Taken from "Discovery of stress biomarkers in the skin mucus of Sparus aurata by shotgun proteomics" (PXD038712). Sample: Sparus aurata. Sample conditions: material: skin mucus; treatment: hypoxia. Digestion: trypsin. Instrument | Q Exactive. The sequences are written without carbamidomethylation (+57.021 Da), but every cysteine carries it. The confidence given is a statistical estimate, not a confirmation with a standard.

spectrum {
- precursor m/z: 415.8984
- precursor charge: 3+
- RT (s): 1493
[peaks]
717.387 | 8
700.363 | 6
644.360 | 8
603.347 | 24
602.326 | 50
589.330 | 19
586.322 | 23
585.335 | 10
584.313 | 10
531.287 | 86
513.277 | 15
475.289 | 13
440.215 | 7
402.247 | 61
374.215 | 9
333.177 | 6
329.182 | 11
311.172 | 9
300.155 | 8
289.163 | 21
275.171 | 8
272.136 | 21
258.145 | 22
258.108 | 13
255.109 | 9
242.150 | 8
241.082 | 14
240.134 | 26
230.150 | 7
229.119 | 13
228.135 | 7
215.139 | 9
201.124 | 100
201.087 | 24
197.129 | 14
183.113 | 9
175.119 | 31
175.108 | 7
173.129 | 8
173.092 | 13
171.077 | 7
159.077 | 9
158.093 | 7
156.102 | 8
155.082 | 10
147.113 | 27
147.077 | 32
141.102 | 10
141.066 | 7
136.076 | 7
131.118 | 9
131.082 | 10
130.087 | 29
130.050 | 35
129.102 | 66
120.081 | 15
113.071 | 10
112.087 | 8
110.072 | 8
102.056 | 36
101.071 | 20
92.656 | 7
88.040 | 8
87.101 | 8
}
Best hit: TTKAEIAELNR
ID confidence: near certain, 99%
Modifications: none | Chemical formula: C52H92N16O19 | Calculated mass: 1244.6725 Da | Residues the ladder does not order: T1-I6, A7-E8
Marked peaks:
m/z 102.06: immonium E
m/z 112.09: immonium R-NH3
m/z 158.09: y1-NH3+
m/z 175.11: a2+
m/z 175.12: y1+
m/z 272.14: y2-NH3+
m/z 289.16: y2+
m/z 311.17: internal KAE-H2O
m/z 329.18: internal KAE
m/z 402.25: y3+
m/z 513.28: y4-H2O+
m/z 584.31: y5-H2O+
m/z 602.33: y5+
m/z 644.36: b6+